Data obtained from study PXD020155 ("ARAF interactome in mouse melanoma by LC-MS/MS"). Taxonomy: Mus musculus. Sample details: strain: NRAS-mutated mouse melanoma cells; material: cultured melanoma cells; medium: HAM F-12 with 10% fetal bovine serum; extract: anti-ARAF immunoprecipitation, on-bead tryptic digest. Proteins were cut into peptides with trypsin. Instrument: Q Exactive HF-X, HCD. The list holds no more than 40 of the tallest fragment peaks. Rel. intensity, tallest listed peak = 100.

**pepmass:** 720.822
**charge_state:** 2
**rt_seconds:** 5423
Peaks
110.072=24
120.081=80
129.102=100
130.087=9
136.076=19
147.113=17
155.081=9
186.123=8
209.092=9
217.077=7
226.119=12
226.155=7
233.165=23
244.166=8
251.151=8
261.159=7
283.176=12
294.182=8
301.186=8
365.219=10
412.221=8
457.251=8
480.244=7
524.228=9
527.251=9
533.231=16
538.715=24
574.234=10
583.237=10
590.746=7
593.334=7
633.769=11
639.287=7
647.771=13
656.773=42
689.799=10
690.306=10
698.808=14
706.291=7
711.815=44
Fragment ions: immonium F = 120.081, y1-H2O = 129.102, y1-NH3 = 130.087, y1 = 147.113, a2 = 233.165, b2 = 261.159, y2 = 294.182, y3 = 365.219, y4 = 480.244, y9-H2O^2 = 524.228, y9^2 = 533.231, y10^2 = 590.746, y5 = 593.334, prec-H2O^2 = 711.815
Peptide call: FLDTAFDLDAFK, carrying a calcium ion in place of two protons (+37.947 Da) at an undetermined site [90%]
Protein match: 2-oxoglutarate dehydrogenase complex component E1 (Ogdh, Q60597)